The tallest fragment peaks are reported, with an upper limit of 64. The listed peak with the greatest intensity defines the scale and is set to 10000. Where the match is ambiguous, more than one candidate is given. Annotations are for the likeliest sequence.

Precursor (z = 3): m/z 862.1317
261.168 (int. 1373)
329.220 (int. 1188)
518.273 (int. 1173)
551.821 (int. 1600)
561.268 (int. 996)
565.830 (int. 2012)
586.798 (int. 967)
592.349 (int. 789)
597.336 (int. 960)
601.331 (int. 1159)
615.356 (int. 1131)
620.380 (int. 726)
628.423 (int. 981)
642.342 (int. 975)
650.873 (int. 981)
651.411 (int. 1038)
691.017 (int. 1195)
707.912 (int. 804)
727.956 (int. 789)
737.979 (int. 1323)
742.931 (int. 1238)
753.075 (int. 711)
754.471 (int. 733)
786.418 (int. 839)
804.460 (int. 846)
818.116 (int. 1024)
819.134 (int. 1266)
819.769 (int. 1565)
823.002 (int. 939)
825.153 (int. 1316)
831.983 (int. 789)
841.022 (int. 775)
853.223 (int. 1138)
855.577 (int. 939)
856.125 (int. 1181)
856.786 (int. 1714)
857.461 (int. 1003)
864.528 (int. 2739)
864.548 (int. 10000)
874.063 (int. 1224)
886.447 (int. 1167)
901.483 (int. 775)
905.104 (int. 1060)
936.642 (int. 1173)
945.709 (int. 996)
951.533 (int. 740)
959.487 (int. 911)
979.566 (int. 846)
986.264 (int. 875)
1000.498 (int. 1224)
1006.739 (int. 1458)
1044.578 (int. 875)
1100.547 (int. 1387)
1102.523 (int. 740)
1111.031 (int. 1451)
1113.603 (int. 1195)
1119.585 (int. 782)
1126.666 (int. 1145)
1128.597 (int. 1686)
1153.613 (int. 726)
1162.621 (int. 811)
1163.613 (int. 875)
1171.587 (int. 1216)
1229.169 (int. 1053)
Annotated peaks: 1100.547 y10 | 1171.587 y11 | 1128.597 y21²⁺ | 329.220 b3 | 565.830 b10²⁺ | 615.356 b11²⁺ | 650.873 b12²⁺ | 742.931 b14²⁺ | 1162.621 b22²⁺ | 1119.585 y21-H2O²⁺ | 1113.603 b10-NH3 | 1153.613 b22-H2O²⁺ | 856.125 prec-H2O³⁺
Rank 1: KTVPKTVDNFVALATGEKGFGYKN, fairly confident, 90%
Modified residues: none
Calculated mass: 2583.3697 Da
Error: +1.4 ppm
Intensity explained: 20%
Cleavages seen: 7 of 23
Protein: Peptidyl-prolyl cis-trans isomerase B (Ppib, P24369)
Species: Mus musculus
Observed mass: 2583.373 Da
Stretches of unproven order: K1-V3, P4-F10, T15-Y22, K23-N24

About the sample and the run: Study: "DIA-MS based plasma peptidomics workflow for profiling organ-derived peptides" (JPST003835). Origin (species): Mus musculus. Sample conditions: material: liver; extract: endogenous peptide extract. Sample preparation did not include digestion with a protease. MS instrument: timsTOF HT.